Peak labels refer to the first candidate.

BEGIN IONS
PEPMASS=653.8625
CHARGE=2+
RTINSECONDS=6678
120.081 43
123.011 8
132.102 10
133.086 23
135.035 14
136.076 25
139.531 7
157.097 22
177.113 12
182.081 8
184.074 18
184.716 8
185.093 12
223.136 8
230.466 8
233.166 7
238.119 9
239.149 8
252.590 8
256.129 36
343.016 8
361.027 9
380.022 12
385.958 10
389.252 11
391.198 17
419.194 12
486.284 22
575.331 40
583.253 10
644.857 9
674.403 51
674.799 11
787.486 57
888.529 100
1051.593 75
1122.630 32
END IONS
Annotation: 132.102: y1, 136.076: immonium Y, 157.097: a2, 185.093: b2, 238.119: b3-H2O, 256.129: b3, 389.252: y3, 391.198: a4, 419.194: b4, 575.331: y4, 644.857: precursor-H2O²⁺, 674.403: y5, 787.486: y6, 888.529: y7, 1051.593: y8, 1122.630: y9
Sequence: SPAYTLVWTRL [0.99]
Formula: C62H95N15O16; Calculated mass: 1305.7081 Da; Mass error: +1.8 ppm; Matched intensity: 67%; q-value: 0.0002; From protein: Basement membrane-specific heparan sulfate proteoglycan core protein (HSPG2, P98160); Location: 1799-1809; Protein's organism: Homo sapiens; Neutral mass: 1305.710 Da

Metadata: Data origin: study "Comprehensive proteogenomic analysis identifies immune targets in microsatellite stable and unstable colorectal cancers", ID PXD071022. The sample was taken from Homo sapiens. The sample: material: primary tumor tissue (colon); clinical group: colorectal adenocarcinoma; extract: HLA class I peptides (W6/32 immunoprecipitation). Digestion: none; peptides measured without protease treatment. These spectra were measured on Orbitrap Ascend.